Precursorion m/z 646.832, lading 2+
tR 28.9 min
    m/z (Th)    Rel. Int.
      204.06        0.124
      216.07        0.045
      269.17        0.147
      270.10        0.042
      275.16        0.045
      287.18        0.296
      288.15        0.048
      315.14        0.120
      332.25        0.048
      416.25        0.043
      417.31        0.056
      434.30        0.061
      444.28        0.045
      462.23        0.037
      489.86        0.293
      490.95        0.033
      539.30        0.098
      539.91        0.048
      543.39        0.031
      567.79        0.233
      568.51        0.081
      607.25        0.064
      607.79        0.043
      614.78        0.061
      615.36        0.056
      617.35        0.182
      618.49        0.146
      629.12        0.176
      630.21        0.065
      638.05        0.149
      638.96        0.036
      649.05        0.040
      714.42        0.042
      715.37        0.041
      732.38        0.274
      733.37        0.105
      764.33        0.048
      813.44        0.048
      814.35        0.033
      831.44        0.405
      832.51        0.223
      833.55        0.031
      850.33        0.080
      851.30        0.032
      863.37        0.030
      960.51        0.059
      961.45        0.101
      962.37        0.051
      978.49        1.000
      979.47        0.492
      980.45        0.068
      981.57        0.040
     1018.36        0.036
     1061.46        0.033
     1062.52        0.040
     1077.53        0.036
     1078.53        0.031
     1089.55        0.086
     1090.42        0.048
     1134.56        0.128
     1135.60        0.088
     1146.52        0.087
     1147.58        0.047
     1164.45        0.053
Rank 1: GTGVFVDREGAGK (99%)
Mods: none | Bonds covered: 10 of 12 | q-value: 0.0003 | Observed mass: 1291.649 Da | Termini: one end was not made by the enzyme | Order not fixed by the main ion series: G1-T2, R8-E9
Peaks accounted for: 978.49: y9, 979.47: y9 iso1, 831.44: y8, 287.18: a4, 489.86: y9²⁺, 732.38: y7, 567.79: y11²⁺, 617.35: y6, 638.05: precursor-H2O²⁺, 1134.56: y11, 204.06: y2, 315.14: b4, 733.37: y7 iso1, 961.45: b9, 539.30: y10²⁺, 1135.60: y11 iso1, 1146.52: b12, 1089.55: b11, 434.30: a5, 960.51: y9-H2O, 962.37: b9 iso1, 813.44: y8-H2O, 1090.42: b11 iso1, 332.25: y4, 1147.58: b12 iso1, 216.07: b3, 275.16: y3, 416.25: y8²⁺, 714.42: y7-H2O, 462.23: b5, 1077.53: y10, 1018.36: b10, 1078.53: y10 iso1, 543.39: b6-H2O

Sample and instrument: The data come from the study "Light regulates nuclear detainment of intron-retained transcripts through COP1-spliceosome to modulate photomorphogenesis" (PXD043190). The sample under study is from Arabidopsis thaliana. Sample conditions: genotype: DCS5 overexpression (YFP tag); treatment: immunoprecipitation bait DCS5 (YFP tag). The enzyme used for digestion was trypsin. Fragmentation by HCD; spectra measured on Orbitrap Fusion. Fragment m/z values are accurate only to about 0.5.